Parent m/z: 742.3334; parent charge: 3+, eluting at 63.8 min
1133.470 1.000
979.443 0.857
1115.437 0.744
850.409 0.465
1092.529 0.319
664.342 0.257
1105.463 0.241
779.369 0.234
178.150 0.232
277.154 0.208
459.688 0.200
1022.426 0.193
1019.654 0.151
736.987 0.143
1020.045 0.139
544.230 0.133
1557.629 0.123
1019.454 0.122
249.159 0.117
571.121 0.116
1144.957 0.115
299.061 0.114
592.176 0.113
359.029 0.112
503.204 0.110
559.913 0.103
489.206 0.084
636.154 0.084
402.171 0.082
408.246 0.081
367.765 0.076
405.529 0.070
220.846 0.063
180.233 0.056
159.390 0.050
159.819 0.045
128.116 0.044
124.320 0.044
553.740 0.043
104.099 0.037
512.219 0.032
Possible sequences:
  (ac)-SGDHLHNDSQIEADFRLND (probable)
PTMs: acetylation on the N-terminus
Error: +0.1 ppm
Backbone bonds with an ion: 8 of 18
Protein match: DNA topoisomerase 1 (TOP1, P11387)
Protein's organism: Homo sapiens
Neutral mass: 2223.978 Da
Residues whose order the peaks leave open: S1-N7, F15-D19
What each peak is: 402.171 b7(2+), 459.688 b8(2+), 503.204 b9(2+), 664.342 y5, 779.369 y6, 850.409 y7, 979.443 y8, 1092.529 y9, 1105.463 a10, 1115.437 b10-18, 1133.470 b10

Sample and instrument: The sample is from Homo sapiens. Enzyme field: none; sample not digested. Mass spectrometer used: Orbitrap Fusion Lumos.